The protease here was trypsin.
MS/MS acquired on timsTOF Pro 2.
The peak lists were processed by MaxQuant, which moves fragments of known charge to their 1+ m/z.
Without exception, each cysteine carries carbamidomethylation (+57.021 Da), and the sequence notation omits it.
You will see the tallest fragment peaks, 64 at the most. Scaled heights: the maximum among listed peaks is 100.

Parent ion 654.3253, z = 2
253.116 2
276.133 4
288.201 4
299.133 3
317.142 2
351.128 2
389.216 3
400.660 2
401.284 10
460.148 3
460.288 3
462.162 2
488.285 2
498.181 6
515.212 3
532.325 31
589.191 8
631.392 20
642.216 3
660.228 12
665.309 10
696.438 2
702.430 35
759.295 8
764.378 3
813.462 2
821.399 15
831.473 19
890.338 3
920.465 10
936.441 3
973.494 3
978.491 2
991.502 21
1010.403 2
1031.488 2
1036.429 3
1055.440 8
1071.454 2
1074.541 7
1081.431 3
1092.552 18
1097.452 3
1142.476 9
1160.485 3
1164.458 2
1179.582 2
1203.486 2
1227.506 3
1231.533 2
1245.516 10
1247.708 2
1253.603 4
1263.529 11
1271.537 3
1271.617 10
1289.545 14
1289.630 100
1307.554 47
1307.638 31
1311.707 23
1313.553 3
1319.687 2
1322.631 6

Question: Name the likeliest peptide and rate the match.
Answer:
  QSTCEAVMILR | 99%

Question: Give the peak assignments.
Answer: 702.43 -> y6 | 1307.64 -> p | 532.33 -> y4 | 991.50 -> y8 | 631.39 -> y5 | 831.47 -> y7 | 1092.55 -> y9 | 660.23 -> b6-NH3 | 401.28 -> y3 | 589.19 -> b5-NH3 | 759.30 -> b7-NH3 | 1074.54 -> y9-H2O | 288.20 -> y2 | 299.13 -> b3-H2O | 973.49 -> y8-H2O | 890.34 -> b8-NH3 | 460.15 -> b4-NH3 | 1179.58 -> y10 | 813.46 -> y7-H2O | 462.16 -> int(TCEA) | 317.14 -> b3

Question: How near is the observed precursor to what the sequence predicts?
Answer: Expected m/z 654.3259; deviation -1.0 ppm.

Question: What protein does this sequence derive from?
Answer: Pre-B-cell leukemia transcription factor 1 (Pbx1, P41778), residues 217 to 227 (shared; other genes: 2).

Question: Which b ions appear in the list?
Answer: b3.

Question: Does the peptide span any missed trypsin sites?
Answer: No.